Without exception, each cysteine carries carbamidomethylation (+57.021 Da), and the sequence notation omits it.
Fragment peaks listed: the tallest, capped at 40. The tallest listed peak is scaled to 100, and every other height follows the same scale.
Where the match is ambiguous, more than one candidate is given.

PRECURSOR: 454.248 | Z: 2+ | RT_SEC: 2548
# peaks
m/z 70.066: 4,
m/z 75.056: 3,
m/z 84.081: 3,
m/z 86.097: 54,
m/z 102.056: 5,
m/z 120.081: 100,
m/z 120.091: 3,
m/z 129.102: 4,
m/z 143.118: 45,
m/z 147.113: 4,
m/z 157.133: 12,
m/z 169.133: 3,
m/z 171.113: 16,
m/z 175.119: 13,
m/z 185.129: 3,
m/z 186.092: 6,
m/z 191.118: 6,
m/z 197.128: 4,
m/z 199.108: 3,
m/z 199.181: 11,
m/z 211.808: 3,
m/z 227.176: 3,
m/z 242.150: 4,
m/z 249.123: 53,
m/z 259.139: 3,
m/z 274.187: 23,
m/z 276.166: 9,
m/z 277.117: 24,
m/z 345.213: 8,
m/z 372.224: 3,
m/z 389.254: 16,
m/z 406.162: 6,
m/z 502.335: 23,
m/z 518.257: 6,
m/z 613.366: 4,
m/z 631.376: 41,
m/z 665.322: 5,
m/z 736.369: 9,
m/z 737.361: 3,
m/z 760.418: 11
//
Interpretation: FEEILTR
Estimated confidence: very strong
Next best: none close
Mods: none
Chemical formula: C41H66N10O13
Theoretical neutral mass: 906.4811 Da
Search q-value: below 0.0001
Source protein: Creatine kinase M-type (Ckm, P07310)
Protein positions: 308-314
Taxon: Mus musculus
Order not fixed by the main ion series: none
Peak identities:
| m/z | ion |
|---|---|
| 175.119 | y1 |
| 276.166 | y2 |
| 389.254 | y3 |
| 502.335 | y4 |
| 631.376 | y5 |
| 760.418 | y6 |
| 277.117 | b2 |
| 406.162 | b3 |
| 259.139 | y2-NH3 |
| 372.224 | y3-NH3 |
| 613.366 | y5-H2O |
| 249.123 | a2 |
| 199.181 | int. IL-CO |
| 227.176 | int. IL |
| 86.097 | imm(L/I) |
| 102.056 | imm(E) |
| 120.081 | imm(F) |

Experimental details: Sample from Mus musculus. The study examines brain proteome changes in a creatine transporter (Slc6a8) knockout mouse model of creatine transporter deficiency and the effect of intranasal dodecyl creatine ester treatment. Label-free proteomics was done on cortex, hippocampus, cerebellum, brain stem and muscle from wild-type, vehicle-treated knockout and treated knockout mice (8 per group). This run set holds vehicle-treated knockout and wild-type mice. Protease used: trypsin. Acquired on Q Exactive HF with HCD.